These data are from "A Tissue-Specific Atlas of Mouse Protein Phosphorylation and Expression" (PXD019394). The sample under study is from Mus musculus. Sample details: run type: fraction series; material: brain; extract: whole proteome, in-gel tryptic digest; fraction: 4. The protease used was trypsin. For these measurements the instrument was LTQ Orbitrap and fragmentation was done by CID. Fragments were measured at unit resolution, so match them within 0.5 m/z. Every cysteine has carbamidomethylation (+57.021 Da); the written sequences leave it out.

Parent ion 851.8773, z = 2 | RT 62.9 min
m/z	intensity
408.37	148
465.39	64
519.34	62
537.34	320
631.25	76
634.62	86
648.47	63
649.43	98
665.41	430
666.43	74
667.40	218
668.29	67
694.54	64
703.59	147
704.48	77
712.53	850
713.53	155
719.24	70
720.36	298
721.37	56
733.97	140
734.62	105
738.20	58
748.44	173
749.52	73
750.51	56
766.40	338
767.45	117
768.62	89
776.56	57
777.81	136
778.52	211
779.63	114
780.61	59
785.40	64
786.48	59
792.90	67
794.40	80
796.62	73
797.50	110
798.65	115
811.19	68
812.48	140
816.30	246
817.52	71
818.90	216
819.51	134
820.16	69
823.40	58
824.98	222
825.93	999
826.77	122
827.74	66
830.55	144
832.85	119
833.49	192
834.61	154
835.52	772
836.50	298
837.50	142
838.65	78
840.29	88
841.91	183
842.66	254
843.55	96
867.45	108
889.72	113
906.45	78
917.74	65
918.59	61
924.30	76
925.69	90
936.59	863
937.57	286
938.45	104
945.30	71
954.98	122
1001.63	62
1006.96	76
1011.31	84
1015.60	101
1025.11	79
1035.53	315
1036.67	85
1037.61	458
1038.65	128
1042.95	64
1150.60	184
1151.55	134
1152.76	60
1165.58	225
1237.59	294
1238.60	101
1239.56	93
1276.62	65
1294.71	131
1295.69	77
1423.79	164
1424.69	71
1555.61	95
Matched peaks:
- 408.37: y3+
- 537.34: y4+
- 665.41: y5+
- 778.52: y6+
- 835.52: y7+
- 936.59: y8+
- 1035.53: y9+
- 1150.60: y10+
- 1237.59: y11+
- 1423.79: y12+
- 712.53: y12++
- 465.39: b3+
- 667.40: b5+
- 766.40: b6+
- 867.45: b7+
- 1037.61: b9+
- 1165.58: b10+
- 1294.71: b11+
- 1555.61: b13+
- 519.34: y4-H2O+
- 648.47: y5-NH3+
- 649.43: b5-H2O+
- 748.44: b6-H2O+
- 906.45: b8-H2O+
- 1276.62: b11-H2O+
- 842.66: precursor-H2O++
- 666.43: y5+ M+1
- 668.29: b5+ M+1
- 749.52: b6-H2O+ M+1
- 767.45: b6+ M+1
- 779.63: y6+ M+1
- 836.50: y7+ M+1
- 937.57: y8+ M+1
- 1036.67: y9+ M+1
- 1038.65: b9+ M+1
- 1151.55: y10+ M+1
- 1238.60: y11+ M+1
- 1295.69: b11+ M+1
- 1424.69: y12+ M+1
Sequence: FMWSDVTGLQECTK isolated at M+1
Match probability: 90%
Other candidates: none
Molecular formula: C74H112N18O24S2 | Share of listed intensity explained: 54% | Bonds covered: 11 of 13 | Neutral mass: 1701.740 Da (M+1 peak)